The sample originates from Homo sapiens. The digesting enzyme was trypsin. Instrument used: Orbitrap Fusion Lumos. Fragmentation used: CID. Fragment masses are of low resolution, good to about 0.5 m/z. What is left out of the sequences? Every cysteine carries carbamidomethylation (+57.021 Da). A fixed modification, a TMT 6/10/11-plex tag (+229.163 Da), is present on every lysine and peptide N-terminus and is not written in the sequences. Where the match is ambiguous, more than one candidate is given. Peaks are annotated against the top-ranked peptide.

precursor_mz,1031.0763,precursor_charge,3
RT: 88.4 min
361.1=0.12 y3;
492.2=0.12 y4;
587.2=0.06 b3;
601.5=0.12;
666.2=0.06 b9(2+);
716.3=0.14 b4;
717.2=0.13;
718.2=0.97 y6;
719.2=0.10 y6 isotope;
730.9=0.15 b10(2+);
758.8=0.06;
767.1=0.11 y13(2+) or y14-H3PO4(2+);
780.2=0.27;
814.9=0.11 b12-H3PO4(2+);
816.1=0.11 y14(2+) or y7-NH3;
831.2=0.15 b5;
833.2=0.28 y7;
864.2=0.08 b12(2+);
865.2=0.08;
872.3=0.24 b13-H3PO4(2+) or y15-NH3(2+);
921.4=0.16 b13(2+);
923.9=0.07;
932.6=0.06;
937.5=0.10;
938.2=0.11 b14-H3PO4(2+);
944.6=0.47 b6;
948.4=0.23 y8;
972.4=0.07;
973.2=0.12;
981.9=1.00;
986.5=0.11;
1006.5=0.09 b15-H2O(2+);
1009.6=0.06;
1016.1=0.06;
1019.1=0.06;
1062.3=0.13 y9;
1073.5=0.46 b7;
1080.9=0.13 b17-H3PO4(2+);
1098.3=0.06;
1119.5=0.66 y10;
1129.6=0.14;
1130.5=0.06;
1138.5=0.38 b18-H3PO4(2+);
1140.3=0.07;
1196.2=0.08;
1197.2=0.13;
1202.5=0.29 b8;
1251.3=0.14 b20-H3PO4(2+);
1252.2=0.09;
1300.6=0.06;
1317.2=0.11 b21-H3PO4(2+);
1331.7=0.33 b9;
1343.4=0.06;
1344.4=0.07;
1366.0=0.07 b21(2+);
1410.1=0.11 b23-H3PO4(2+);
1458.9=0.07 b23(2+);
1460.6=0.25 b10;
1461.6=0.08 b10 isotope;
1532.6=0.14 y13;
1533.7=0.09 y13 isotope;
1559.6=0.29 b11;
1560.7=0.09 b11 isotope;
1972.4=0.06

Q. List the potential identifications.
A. EDLEDLEEEEVS(ph)DMGNDDPEMGER
Posterior probability: 99%

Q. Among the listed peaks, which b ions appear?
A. b3, b4, b5, b6, b7, b8, b9, b10, b11, b12, b13, b21 and b23.

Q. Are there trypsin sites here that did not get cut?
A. Count: 0.